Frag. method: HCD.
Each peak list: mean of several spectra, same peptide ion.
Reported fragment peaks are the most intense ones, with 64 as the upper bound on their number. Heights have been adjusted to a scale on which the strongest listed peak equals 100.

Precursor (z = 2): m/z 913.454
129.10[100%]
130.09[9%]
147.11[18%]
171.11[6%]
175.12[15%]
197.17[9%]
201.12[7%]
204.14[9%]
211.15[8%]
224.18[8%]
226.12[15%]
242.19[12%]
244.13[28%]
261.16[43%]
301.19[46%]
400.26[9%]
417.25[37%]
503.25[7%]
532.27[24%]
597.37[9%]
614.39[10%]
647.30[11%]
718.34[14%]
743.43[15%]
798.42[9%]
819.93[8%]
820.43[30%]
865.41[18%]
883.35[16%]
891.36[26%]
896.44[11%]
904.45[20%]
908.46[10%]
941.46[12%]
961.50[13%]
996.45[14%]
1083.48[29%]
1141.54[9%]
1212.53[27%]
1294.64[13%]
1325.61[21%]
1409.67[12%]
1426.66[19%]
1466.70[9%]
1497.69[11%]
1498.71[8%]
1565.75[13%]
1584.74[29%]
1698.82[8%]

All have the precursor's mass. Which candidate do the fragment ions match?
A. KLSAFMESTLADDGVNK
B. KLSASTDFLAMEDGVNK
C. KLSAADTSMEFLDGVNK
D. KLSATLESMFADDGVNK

The answer is D. Match counts for b and y ions: 15 for A, 13 for B, 13 for C and 23 for D.

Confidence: almost certain
Matched peaks: y1-H2O = 129.10 | y1-NH3 = 130.09 | y1 = 147.11 | internal LS = 201.12 | b2-H2O = 224.18 | b2 = 242.19 | y2-NH3 = 244.13 | y2 = 261.16 | b4 = 400.26 | y4 = 417.25 | y5 = 532.27 | b6-NH3 = 597.37 | b6 = 614.39 | y6 = 647.30 | y7 = 718.34 | b7 = 743.43 | y8 = 865.41 | prec-H2O^2+ = 904.45 | b9 = 961.50 | y9 = 996.45 | y10 = 1083.48 | y11 = 1212.53 | b12 = 1294.64 | y12 = 1325.61 | b13 = 1409.67 | y13 = 1426.66 | b14 = 1466.70 | y14 = 1497.69 | y14 isotope = 1498.71 | b15 = 1565.75 | y15 = 1584.74